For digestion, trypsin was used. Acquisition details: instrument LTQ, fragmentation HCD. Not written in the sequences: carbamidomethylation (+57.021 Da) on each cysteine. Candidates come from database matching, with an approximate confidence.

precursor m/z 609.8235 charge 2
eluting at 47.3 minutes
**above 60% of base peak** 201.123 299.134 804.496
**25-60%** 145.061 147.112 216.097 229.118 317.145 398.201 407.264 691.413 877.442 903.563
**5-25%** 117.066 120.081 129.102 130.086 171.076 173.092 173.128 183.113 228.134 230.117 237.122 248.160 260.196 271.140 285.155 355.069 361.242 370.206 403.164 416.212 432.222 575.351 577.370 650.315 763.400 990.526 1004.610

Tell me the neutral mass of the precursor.
By the relation M = (m/z − 1.00728) × 2, M is 1217.632 Da.

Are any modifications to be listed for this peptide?
The answer is no.

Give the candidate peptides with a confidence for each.
DLLNLCEITK
Confidence in the match: secure, 99%

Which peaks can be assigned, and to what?
129.10 = y1-18, 130.09 = y1-17, 147.11 = y1, 201.12 = a2, 229.12 = b2, 248.16 = y2, 317.15 = y5-17^2, 361.24 = y3, 403.16 = int(LCE), 650.32 = y5, 763.40 = y6, 877.44 = y7, 990.53 = y8

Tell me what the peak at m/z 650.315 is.
Peak m/z 650.315 -> y5: the last 5 residues (CEITK), charge 1+.

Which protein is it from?
Protein EXPORTIN 1A (XPO1, Q9SMV6), residues 526 to 535.